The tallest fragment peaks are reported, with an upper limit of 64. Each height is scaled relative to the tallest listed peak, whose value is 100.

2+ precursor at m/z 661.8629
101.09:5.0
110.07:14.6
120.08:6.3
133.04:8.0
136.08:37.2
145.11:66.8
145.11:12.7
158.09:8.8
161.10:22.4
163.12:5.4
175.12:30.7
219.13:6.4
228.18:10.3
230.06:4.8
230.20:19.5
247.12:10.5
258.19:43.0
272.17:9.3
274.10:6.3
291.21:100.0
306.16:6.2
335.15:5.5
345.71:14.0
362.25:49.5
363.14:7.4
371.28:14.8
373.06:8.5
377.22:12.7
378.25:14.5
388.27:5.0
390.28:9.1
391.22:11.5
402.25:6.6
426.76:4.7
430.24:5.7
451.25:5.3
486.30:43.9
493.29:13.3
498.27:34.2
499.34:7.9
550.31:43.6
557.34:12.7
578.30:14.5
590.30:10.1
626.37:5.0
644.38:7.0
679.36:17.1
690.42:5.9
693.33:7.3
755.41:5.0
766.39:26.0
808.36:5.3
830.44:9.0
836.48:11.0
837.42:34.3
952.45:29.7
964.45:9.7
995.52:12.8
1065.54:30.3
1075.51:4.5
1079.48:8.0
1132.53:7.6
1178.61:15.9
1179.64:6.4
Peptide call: [iTRAQ4plex]-IIDASEGMAK[iTRAQ4plex] (prob. 0.99)
Modified residues: an iTRAQ 4-plex tag on the N-terminus and an iTRAQ 4-plex tag on K10 | Theoretical neutral mass: 1321.7155 Da | Explained intensity: 55% | Cleavages seen: 9 of 9 | Species: Mus musculus | Neutral mass: 1321.711 Da
Ion assignments: 145.11 -> cleaved tag; 230.20 -> a1; 258.19 -> b1; 274.10 -> internal DAS; 291.21 -> y1; 362.25 -> y2; 371.28 -> b2; 486.30 -> b3; 493.29 -> y3; 550.31 -> y4; 557.34 -> b4; 626.37 -> b5-18; 644.38 -> b5; 679.36 -> y5; 755.41 -> b6-18; 766.39 -> y6; 830.44 -> b7; 837.42 -> y7; 952.45 -> y8; 1065.54 -> y9

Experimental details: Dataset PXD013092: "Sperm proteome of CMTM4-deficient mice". organism=Mus musculus. Sample conditions: material: sperm; itraq mix: Cmtm4 knockout and wild type. The protein sample was treated with trypsin for digestion. Spectra were acquired on Q Exactive.